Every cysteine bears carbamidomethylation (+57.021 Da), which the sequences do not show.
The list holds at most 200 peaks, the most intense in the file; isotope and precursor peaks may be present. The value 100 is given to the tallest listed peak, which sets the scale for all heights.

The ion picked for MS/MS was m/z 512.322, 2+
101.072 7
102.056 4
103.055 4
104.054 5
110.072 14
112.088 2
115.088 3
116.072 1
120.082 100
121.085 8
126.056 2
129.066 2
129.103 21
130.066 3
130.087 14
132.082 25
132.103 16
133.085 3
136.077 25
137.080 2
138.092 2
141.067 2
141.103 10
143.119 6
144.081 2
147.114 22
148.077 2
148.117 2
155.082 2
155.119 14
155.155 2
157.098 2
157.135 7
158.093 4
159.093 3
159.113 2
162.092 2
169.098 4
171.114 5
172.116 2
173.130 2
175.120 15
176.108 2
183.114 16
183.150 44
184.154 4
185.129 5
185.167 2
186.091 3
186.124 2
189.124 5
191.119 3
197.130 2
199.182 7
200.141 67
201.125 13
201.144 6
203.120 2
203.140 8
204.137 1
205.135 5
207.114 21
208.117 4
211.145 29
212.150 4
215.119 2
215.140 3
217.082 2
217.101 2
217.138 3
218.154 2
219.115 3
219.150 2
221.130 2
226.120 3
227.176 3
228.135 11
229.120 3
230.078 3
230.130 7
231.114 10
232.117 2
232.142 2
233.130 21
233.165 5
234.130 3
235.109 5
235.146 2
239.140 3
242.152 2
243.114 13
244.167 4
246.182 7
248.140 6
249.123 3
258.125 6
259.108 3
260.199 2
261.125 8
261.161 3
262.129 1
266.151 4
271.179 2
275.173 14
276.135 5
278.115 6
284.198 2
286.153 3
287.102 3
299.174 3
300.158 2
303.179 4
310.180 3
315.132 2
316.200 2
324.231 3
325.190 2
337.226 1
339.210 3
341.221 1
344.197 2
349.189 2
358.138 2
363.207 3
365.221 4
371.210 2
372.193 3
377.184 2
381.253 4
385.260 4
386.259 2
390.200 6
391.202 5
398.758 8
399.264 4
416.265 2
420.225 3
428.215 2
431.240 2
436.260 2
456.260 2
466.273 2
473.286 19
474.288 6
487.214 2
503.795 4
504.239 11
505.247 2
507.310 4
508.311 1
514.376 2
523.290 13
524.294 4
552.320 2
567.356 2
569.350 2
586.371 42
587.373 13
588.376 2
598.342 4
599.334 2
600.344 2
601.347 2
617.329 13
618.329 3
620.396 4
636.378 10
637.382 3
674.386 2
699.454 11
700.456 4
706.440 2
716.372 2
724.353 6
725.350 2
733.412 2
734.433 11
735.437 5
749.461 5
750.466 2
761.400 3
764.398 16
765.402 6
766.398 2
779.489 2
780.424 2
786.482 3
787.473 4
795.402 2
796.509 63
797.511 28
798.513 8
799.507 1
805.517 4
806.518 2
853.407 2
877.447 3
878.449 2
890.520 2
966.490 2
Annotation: y1 = 175.120 | y3 = 303.179 | y4 = 416.265 | y5 = 473.286 | y6 = 586.371 | y7 = 699.454 | y8 = 796.509 | y8^2+ = 398.758 | b2 = 228.135 | b3 = 325.190 | y1-NH3 = 158.093 | y3-NH3 = 286.153 | y5-NH3 = 456.260 | y8-NH3 = 779.489 | a2 = 200.141 | internal-IGA = 242.152 | internal-IIG = 284.198 | internal-GIGA = 299.174 | internal-IPI = 324.231 | internal-IGIG = 341.221 | internal-PIIG = 381.253 | immonium R-NH3 = 112.088 | a2 iso1 = 201.144 | y5 iso1 = 474.288 | y6 iso1 = 587.373 | y6 iso2 = 588.376 | y7 iso1 = 700.456 | y8 iso1 = 797.511 | y8 iso2 = 798.513
Best hit: NIPIIGIGAR
ID confidence: 0.99
Lower-ranked matches: none
Formula: C46H82N14O12; Theoretical neutral mass: 1022.6237 Da; Share of listed intensity explained: 26%; Bonds covered: 7 of 9; Source protein: Uncharacterized protein (CAALFM_C101620CA, A0A1D8PCJ0); Residues: 247-256; Order taken from the database: N1-I2, G8-A9

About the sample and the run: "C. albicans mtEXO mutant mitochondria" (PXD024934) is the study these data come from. The biological source of the sample is Candida albicans. Experimental condition: material: isolated mitochondria; extract: FASP trypsin digest. Protease used: trypsin. MS instrument: LTQ Orbitrap Elite | fragmentation: HCD.